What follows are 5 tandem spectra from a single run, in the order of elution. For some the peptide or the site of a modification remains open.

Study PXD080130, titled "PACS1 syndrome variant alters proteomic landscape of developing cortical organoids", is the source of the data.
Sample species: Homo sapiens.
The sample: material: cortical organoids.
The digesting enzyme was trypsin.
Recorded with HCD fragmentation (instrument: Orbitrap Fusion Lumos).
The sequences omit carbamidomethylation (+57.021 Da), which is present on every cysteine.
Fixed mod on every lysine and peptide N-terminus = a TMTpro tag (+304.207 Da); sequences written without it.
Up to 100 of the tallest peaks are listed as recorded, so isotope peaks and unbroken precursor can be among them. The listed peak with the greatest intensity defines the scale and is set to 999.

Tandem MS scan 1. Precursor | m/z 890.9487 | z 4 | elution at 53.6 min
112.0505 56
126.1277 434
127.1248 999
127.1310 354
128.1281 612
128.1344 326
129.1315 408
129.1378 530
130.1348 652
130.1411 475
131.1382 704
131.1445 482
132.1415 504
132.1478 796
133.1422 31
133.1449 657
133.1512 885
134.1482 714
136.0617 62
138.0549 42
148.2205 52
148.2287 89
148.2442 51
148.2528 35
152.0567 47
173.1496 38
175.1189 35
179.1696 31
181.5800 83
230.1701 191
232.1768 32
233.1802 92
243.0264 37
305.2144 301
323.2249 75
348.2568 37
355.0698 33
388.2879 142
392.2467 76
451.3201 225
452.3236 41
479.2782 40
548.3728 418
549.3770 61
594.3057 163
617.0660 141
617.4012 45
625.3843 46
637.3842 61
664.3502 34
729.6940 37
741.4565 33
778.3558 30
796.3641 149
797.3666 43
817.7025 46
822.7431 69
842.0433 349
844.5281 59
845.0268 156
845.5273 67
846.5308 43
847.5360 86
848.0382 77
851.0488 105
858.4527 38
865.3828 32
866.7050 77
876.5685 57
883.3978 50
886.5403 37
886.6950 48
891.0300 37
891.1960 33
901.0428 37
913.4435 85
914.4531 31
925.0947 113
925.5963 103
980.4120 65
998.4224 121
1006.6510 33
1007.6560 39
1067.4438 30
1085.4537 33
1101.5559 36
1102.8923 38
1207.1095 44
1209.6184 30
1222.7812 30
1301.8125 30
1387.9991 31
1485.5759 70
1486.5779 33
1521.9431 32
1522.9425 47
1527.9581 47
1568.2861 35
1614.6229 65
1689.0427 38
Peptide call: SSDSDSDSSS[Phospho]EDEPPKNQKPK, probability 55%; else SSDSDSDSS[Phospho]SEDEPPKNQKPK, probability 35%; else SSDSDSDS[Phospho]SSEDEPPKNQKPK, probability 5%
The fragments leave the site open.
Annotation for the leading candidate:
* 126.13 = reporter
* 127.12 = reporter
* 127.13 = reporter
* 128.13 = reporter
* 128.13 = reporter
* 129.13 = reporter
* 129.14 = reporter
* 130.13 = reporter
* 130.14 = reporter
* 131.14 = reporter
* 131.14 = reporter
* 132.14 = reporter
* 132.15 = reporter
* 133.14 = reporter
* 133.14 = reporter
* 133.15 = reporter
* 134.15 = reporter
* 305.21 = cleaved tag
* 392.25 = b1
* 451.32 = y1
* 452.32 = y1 isotope
* 479.28 = b2
* 548.37 = y2
* 549.38 = y2 isotope
* 594.31 = b3
* 617.07 = y8 3+
* 617.40 = y8 3+ isotope
* 741.46 = internal PPKN
* 778.36 = b5-H2O
* 796.36 = b5
* 797.37 = b5 isotope
* 865.38 = b6-H2O
* 876.57 = y7 2+
* 883.40 = b6
* 886.70 = p-NH3 4+
* 925.09 = y8 2+
* 925.60 = y8 2+ isotope
* 980.41 = b7-H2O
* 998.42 = b7
* 1067.44 = b8-H2O
* 1085.45 = b8
* 1222.78 = y5
* 1301.81 = internal PPKNQK
* 1485.58 = b12-H3PO4
* 1486.58 = b12-H3PO4 isotope
* 1614.62 = b13-H3PO4

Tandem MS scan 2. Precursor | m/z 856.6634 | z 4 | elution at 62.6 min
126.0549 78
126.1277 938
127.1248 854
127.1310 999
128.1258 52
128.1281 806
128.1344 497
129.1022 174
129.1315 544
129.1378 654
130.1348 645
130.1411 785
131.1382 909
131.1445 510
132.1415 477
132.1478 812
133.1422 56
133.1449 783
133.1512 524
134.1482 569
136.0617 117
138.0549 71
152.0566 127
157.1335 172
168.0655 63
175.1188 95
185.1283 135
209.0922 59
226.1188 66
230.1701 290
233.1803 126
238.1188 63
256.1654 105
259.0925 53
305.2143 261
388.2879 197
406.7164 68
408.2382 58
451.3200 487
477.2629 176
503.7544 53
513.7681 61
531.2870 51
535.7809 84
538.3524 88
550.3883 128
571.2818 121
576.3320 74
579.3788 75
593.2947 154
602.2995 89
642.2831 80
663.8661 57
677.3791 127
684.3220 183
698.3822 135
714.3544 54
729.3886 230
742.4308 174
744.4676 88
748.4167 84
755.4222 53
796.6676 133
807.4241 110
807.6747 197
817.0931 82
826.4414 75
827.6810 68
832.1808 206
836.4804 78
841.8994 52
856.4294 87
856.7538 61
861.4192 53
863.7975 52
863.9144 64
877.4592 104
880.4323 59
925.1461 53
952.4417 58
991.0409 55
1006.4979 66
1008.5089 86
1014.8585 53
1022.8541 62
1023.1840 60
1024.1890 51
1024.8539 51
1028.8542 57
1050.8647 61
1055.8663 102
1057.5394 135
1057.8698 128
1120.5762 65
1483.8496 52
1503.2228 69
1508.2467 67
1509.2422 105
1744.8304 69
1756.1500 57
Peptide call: SRPTS[Phospho]EGS[Phospho]DIESTEPQKQCSK, probability 65%; else SRPT[Phospho]SEGS[Phospho]DIESTEPQKQCSK, probability 25%
The fragments leave the site open.
Annotation for the leading candidate:
* 126.13 = reporter
* 127.12 = reporter
* 127.13 = reporter
* 128.13 = reporter
* 128.13 = reporter
* 128.13 = reporter
* 129.13 = reporter
* 129.14 = reporter
* 130.13 = reporter
* 130.14 = reporter
* 131.14 = reporter
* 131.14 = reporter
* 132.14 = reporter
* 132.15 = reporter
* 133.14 = reporter
* 133.14 = reporter
* 133.15 = reporter
* 134.15 = reporter
* 305.21 = cleaved tag
* 408.24 = b5-H3PO4 2+
* 451.32 = y1
* 538.35 = y2
* 642.28 = b9-H3PO4 2+
* 698.38 = y3
* 742.43 = y7 2+
* 826.44 = y4
* 1483.85 = y7

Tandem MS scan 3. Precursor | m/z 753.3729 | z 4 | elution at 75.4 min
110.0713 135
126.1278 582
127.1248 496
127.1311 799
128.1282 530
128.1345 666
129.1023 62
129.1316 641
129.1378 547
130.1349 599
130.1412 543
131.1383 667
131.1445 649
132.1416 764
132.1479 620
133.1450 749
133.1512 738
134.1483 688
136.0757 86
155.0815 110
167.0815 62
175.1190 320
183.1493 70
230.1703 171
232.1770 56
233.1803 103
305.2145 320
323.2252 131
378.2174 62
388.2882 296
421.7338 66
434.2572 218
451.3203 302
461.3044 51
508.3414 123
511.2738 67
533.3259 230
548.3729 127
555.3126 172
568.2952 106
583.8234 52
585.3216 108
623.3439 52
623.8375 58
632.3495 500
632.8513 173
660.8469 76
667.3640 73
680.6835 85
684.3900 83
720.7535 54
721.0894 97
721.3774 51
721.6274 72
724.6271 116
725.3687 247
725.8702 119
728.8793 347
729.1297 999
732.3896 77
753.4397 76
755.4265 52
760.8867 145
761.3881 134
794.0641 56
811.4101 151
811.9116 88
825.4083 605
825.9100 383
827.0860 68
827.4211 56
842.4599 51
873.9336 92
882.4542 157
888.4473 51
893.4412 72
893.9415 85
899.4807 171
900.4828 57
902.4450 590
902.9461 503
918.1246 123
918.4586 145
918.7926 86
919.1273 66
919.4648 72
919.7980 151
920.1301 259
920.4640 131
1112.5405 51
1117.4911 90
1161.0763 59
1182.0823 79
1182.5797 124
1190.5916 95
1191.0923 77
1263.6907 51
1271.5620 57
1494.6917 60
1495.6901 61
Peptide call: EVPGADRYQEAEPGPLGSAVGS[Phospho]QRR, probability 99%
Formula: C118[13C]7H202N37[15N]2O45P
Annotation:
* 126.13 = reporter
* 127.12 = reporter
* 127.13 = reporter
* 128.13 = reporter
* 128.13 = reporter
* 129.13 = reporter
* 129.14 = reporter
* 130.13 = reporter
* 130.14 = reporter
* 131.14 = reporter
* 131.14 = reporter
* 132.14 = reporter
* 132.15 = reporter
* 133.15 = reporter
* 133.15 = reporter
* 134.15 = reporter
* 136.08 = Y immonium
* 155.08 = internal PG
* 175.12 = y1
* 305.21 = cleaved tag
* 378.22 = y7-H3PO4 2+
* 421.73 = y8-H3PO4 2+
* 434.26 = b1
* 533.33 = b2
* 555.31 = y11-H3PO4 2+
* 583.82 = y12-H3PO4 2+
* 585.32 = y5-H3PO4
* 632.35 = y13-H3PO4 2+
* 632.85 = y13-H3PO4 2+ isotope
* 660.85 = b9 2+
* 684.39 = y6-H3PO4
* 725.37 = b10 2+
* 725.87 = b10 2+ isotope
* 728.88 = p-H3PO4 4+
* 729.13 = p-H3PO4 4+ isotope
* 732.39 = y15-H3PO4 2+
* 755.43 = y7-H3PO4
* 760.89 = b11 2+
* 761.39 = b11 2+ isotope
* 825.41 = b12 2+
* 825.91 = b12 2+ isotope
* 842.46 = y8-H3PO4
* 873.93 = b13 2+
* 893.44 = b14-H2O 2+
* 893.94 = b14-H2O 2+ isotope
* 899.48 = y9-H3PO4
* 900.48 = y9-H3PO4 isotope
* 902.45 = b14 2+
* 902.95 = b14 2+ isotope
* 1190.59 = y23-H3PO4 2+
* 1191.09 = y23-H3PO4 2+ isotope
* 1263.69 = y13-H3PO4

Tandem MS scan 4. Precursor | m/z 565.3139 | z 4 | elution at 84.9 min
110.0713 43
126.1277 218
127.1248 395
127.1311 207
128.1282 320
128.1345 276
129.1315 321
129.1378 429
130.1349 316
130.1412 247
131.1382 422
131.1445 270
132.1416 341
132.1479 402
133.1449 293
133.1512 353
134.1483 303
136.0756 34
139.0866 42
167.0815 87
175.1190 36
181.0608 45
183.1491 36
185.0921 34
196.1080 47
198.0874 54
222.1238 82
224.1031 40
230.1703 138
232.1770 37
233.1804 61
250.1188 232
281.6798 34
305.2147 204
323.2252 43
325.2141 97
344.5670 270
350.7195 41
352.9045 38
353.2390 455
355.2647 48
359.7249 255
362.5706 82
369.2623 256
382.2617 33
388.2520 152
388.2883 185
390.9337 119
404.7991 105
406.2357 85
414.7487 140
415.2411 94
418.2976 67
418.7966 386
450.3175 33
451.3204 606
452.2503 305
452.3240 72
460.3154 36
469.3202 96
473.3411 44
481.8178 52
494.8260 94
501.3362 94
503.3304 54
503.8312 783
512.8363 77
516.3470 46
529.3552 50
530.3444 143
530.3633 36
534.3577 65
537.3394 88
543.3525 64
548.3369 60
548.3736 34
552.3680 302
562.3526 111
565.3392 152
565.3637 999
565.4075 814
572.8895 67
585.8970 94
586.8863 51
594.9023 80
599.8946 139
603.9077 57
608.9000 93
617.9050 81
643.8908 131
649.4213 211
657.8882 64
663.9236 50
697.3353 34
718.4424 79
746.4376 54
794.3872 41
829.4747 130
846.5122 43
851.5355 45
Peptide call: KVTS[Phospho]PLQS[Phospho]PTK, probability 90%; else KVT[Phospho]SPLQS[Phospho]PTK, probability 5%
The fragments leave the site open.
Formula: C76[13C]21H169N17[15N]6O32P2
Annotation for the leading candidate:
* 126.13 = reporter
* 127.12 = reporter
* 127.13 = reporter
* 128.13 = reporter
* 128.13 = reporter
* 129.13 = reporter
* 129.14 = reporter
* 130.13 = reporter
* 130.14 = reporter
* 131.14 = reporter
* 131.14 = reporter
* 132.14 = reporter
* 132.15 = reporter
* 133.14 = reporter
* 133.15 = reporter
* 134.15 = reporter
* 305.21 = cleaved tag
* 325.21 = y3 2+
* 359.72 = y4-H3PO4 2+
* 369.26 = b1 2+
* 418.80 = b2 2+
* 451.32 = y1
* 452.32 = y1 isotope
* 460.32 = b3-H2O 2+
* 469.32 = b3 2+
* 503.83 = b4-H3PO4 2+
* 534.36 = y2-H2O
* 552.37 = y2
* 608.90 = b6-H3PO4 2+
* 649.42 = y3
* 657.89 = b6 2+
* 718.44 = y4-H3PO4

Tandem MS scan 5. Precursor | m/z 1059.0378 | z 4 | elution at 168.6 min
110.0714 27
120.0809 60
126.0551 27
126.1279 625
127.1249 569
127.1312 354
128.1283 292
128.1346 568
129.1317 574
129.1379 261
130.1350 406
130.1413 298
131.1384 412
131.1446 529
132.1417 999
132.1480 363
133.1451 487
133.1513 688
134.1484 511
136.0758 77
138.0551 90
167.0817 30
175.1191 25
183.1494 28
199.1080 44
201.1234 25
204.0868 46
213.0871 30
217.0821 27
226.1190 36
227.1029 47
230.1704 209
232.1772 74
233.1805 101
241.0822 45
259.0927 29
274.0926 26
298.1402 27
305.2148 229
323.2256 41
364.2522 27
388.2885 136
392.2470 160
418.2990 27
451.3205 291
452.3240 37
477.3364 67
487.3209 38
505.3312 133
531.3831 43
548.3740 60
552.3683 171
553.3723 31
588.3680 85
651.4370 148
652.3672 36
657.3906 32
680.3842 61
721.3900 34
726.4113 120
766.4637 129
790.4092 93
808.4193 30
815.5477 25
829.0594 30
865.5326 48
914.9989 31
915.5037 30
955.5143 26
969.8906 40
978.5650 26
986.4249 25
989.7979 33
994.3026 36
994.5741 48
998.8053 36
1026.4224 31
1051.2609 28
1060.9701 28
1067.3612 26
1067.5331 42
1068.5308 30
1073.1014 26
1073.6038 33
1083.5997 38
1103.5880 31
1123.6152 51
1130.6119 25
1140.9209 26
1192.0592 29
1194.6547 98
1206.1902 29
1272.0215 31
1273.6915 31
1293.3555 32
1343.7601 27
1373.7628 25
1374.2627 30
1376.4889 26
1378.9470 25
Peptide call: SLM[Oxidation]SS[Phospho]PEDLT[Phospho]KDFEELKAEEVDVTK, probability 55%; else SLM[Oxidation]S[Phospho]S[Phospho]PEDLTKDFEELKAEEVDVTK, probability 25%; else SLM[Oxidation]S[Phospho]SPEDLT[Phospho]KDFEELKAEEVDVTK, probability 20%
The fragments leave the site open.
Annotation for the leading candidate:
* 120.08 = F immonium
* 126.13 = reporter
* 127.12 = reporter
* 127.13 = reporter
* 128.13 = reporter
* 128.13 = reporter
* 129.13 = reporter
* 129.14 = reporter
* 130.14 = reporter
* 130.14 = reporter
* 131.14 = reporter
* 131.14 = reporter
* 132.14 = reporter
* 132.15 = reporter
* 133.15 = reporter
* 133.15 = reporter
* 134.15 = reporter
* 305.21 = cleaved tag
* 364.25 = a1
* 392.25 = b1
* 451.32 = y1
* 452.32 = y1 isotope
* 477.34 = a2
* 487.32 = b2-H2O
* 505.33 = b2
* 552.37 = y2
* 553.37 = y2 isotope
* 588.37 = b3-CH4SO
* 651.44 = y3
* 652.37 = b3
* 721.39 = b4-H2O
* 766.46 = y4
* 808.42 = b5-H3PO4
* 865.53 = y5
* 994.57 = y6
* 1068.53 = internal PEDLT[Phospho]K
* 1073.10 = y13 2+
* 1073.60 = y13 2+ isotope
* 1123.62 = y7
* 1130.61 = y14 2+
* 1194.65 = y8